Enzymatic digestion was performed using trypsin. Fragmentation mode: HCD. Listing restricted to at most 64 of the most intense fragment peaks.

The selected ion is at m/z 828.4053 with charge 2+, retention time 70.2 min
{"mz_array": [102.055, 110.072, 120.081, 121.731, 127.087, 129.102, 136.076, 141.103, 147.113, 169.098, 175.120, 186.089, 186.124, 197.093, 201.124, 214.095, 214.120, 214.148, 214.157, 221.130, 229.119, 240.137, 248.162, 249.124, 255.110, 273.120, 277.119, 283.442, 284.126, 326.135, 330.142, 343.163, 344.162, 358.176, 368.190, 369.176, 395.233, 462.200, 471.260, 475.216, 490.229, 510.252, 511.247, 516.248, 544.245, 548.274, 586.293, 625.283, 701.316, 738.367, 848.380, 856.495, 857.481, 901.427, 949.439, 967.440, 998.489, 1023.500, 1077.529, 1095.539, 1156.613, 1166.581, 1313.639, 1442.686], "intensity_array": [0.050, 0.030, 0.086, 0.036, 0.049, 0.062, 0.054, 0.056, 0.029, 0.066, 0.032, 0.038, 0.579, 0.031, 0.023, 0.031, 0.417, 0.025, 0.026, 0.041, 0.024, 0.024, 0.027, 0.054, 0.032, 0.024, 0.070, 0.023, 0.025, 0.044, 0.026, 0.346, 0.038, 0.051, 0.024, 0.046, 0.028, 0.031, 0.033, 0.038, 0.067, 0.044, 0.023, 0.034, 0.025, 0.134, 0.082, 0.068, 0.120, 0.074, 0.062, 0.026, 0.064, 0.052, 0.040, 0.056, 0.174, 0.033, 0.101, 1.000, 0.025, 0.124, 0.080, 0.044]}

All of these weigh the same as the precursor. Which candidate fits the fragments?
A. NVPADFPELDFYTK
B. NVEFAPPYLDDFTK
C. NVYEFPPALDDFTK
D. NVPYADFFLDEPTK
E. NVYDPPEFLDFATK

Choose B, NVEFAPPYLDDFTK. Matches among the b and y ions: 4 for A, 16 for B, 8 for C, 4 for D and 4 for E.

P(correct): 99%
Ions assigned:
y9: 1095.539
a2: 186.124
b2: 214.120
b3: 343.163
y8: 998.489
y9^2: 548.274
y10: 1166.581
PPYLDD internal: 701.316
y9-H2O: 1077.529
F immonium: 120.081
y11: 1313.639
y6: 738.367
EF internal: 277.119
y5: 625.283
b4: 490.229
AP internal: 169.098
y1-H2O: 129.102
AP-CO internal: 141.103
Y immonium: 136.076
FT internal: 249.124
y7: 901.427
PPY internal: 358.176
E immonium: 102.055
y12: 1442.686
y4: 510.252
b3-NH3: 326.135
FT-CO internal: 221.130
PPYL internal: 471.260
b2-NH3: 197.093
y1: 147.113
y3: 395.233
y2: 248.162
b5-NH3: 544.245
VE internal: 229.119
VE-CO internal: 201.124